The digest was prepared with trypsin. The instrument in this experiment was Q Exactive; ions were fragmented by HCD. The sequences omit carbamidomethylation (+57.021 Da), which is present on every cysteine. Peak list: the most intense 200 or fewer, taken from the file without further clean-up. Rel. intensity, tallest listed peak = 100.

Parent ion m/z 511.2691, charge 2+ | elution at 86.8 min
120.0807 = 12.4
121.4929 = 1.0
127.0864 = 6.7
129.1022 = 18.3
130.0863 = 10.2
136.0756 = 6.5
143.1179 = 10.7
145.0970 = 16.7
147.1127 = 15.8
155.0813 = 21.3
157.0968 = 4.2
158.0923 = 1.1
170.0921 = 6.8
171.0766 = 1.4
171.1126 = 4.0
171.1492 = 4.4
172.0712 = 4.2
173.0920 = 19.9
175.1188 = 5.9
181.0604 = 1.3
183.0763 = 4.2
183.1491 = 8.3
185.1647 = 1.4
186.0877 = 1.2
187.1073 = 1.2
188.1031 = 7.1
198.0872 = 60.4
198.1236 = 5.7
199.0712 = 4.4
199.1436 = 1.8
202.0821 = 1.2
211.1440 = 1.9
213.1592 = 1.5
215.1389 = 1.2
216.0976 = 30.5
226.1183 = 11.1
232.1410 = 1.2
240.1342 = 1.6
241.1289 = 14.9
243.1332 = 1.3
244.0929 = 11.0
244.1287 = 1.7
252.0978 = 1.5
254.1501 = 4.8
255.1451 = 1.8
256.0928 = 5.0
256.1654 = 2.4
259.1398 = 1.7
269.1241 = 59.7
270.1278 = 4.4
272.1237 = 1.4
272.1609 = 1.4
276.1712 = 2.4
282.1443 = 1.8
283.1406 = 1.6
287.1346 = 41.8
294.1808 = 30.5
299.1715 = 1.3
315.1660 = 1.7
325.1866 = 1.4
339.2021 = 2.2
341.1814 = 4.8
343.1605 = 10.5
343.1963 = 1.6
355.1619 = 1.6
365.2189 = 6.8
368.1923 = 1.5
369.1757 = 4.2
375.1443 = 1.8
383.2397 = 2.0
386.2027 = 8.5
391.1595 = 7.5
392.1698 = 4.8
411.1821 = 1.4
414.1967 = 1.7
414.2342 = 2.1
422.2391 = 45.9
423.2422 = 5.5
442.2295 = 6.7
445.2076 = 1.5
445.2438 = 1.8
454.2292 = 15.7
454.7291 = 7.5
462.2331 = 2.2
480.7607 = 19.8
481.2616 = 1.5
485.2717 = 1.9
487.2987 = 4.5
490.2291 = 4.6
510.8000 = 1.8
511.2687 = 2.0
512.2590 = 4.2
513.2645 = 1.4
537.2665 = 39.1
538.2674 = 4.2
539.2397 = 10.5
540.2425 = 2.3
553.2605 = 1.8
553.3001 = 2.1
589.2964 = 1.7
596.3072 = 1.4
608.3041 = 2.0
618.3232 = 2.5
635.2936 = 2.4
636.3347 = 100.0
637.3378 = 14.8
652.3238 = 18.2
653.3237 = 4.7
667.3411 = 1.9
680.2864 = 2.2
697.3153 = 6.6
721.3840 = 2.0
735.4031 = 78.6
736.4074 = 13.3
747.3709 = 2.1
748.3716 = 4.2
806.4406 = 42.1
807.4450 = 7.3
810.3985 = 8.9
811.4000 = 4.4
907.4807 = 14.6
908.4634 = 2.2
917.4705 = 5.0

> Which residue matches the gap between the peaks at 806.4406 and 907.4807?
The interval measures 101.0401 and matches threonine (T), residue mass 101.0477.

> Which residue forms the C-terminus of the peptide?
Lysine (K)

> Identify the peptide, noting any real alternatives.
[Carbamyl]-ATAVVDGAFK (confidence 85%)

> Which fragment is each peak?
120.0807 is imm(F), 129.1022 is y1-H2O, 130.0863 is y1-NH3, 143.1179 is int AV-CO, 145.0970 is int TA-CO, 147.1127 is y1, 155.0813 is int TA-H2O, 171.1126 is int AV, 171.1492 is int VV-CO, 173.0920 is int TA, 188.1031 is a2, 198.0872 is b2-H2O, 199.1436 is int VV, 216.0976 is b2, 244.0929 is int DGA, 254.1501 is int TAV-H2O, 259.1398 is a3, 269.1241 is b3-H2O, 270.1278 is b3-H2O iso1, 272.1237 is int VDG, 272.1609 is int TAV, 276.1712 is y2-H2O, 287.1346 is b3, 294.1808 is y2, 343.1605 is int VDGA, 365.2189 is y3, 368.1923 is b4-H2O, 386.2027 is b4, 391.1595 is int DGAF, 422.2391 is y4, 423.2422 is y4 iso1, 445.2438 is y9-H2O^2, 485.2717 is b5, 511.2687 is prec^2, 537.2665 is y5, 538.2674 is y5 iso1, 618.3232 is y6-H2O, 636.3347 is y6, 637.3378 is y6 iso1, 735.4031 is y7, 736.4074 is y7 iso1, 806.4406 is y8, 807.4450 is y8 iso1, 907.4807 is y9

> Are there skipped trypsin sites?
There are none.

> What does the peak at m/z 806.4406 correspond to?
The signal at m/z 806.4406 is annotated y8: the last 8 residues (AVVDGAFK), charge 1+.

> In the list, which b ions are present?
b2, b3, b4 and b5.